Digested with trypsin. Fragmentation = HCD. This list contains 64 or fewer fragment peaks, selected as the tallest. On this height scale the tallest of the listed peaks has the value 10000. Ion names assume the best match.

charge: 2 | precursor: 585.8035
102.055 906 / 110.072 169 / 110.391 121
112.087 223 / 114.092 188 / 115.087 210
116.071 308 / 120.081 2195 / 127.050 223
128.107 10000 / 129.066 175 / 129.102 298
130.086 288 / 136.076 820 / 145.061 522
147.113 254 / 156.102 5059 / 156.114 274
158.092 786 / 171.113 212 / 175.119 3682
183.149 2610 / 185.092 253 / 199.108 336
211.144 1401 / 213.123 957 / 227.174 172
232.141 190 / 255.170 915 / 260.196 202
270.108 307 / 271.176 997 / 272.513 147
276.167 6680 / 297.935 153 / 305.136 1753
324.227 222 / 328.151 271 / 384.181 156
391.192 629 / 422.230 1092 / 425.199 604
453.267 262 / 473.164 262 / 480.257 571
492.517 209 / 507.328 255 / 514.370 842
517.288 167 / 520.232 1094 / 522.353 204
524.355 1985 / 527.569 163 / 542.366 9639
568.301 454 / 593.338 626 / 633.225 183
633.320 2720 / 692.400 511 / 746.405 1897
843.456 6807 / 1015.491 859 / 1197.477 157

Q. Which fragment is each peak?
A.
128.107,a1
843.456,y7
276.167,y2
156.102,b1
175.119,y1
633.320,y5
183.149,int PL-CO
746.405,y6
211.144,int PL
520.232,y4
422.230,y7++
213.123,b2
102.055,imm(E)
158.092,y1-NH3
391.192,y3
425.199,b4
568.301,int PLLED
270.108,int GDP
328.151,b3
112.087,imm(R-NH3)
324.227,int PLL
227.174,int LL

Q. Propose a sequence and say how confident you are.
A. (+42.01)-IGDPLLEDTR
P(correct): 0.99
Runners-up: none

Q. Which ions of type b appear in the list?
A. b1, b2, b3 and b4.

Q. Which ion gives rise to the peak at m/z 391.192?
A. The ion observed at m/z 391.192 is y3. It represents the last 3 residues (DTR), charge 1+.

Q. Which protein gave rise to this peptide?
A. 4-trimethylaminobutyraldehyde dehydrogenase (ALDH9A1, P49189), residues 317 to 326.

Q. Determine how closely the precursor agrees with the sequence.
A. Expected m/z 585.8037; deviation -0.3 ppm.